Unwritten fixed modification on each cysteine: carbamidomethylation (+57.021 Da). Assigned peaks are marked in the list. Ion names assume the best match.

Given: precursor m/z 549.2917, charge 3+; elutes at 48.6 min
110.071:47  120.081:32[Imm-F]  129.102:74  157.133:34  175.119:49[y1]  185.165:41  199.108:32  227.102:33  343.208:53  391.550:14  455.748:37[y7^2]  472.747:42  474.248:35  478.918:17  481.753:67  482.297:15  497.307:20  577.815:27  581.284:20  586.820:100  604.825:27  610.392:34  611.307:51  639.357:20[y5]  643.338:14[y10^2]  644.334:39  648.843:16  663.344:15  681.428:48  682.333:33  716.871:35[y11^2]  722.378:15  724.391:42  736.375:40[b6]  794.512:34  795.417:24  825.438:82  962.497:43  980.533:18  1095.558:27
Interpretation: GRFFLDRDGFLFR
Probability: 80%
Other possibilities: GRFFIDRDGFLFR (5%)

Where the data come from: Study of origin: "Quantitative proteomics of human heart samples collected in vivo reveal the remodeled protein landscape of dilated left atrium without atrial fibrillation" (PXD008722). The sample material stems from Homo sapiens. Experimental condition: material: right atrium biopsy; clinical group: mitral valve regurgitation; fraction: 6. Cleavage enzyme: trypsin. Recorded with HCD fragmentation (instrument: Q Exactive).